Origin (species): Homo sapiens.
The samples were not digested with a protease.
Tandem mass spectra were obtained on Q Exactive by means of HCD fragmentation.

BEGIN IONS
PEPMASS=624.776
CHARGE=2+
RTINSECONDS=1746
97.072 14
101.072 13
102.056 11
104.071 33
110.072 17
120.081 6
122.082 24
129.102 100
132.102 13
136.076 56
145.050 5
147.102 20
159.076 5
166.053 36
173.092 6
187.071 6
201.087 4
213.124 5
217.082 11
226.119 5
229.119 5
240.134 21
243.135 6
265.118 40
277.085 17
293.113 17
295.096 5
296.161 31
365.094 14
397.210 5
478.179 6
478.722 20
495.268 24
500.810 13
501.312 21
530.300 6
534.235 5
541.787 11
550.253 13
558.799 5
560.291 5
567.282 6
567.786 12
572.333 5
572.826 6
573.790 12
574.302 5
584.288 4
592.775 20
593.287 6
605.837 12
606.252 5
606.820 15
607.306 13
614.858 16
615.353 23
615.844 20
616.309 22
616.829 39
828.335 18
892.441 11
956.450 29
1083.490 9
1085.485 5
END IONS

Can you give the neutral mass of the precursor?
The expression (m/z − 1.00728) × 2 evaluates to 1247.537 Da.

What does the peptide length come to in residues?
It contains 9 residues.

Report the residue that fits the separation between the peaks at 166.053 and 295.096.
The match is glutamate (E): gap 129.043, residue mass 129.043.

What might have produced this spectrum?
* YEKEKFEEM[+15.9949] (confident)

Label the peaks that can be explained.
- 102.056: imm E
- 120.081: imm F
- 136.076: imm Y
- 166.053: y_1
- 265.118: a_2
- 277.085: y_2-H2O
- 293.113: b_2
- 295.096: y_2
- 478.722: y_7++
- 534.235: y_8-H2O++
- 550.253: b_4
- 592.775: parent-CH4SO++
- 828.335: y_6
- 892.441: y_7-CH4SO
- 956.450: y_7
- 1083.490: b_8
- 1085.485: y_8

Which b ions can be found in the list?
b2, b4 and b8.

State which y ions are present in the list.
y1, y2, y6, y7 and y8.

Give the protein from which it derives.
T-complex protein 1 subunit epsilon (CCT5, P48643), residues 280 to 288.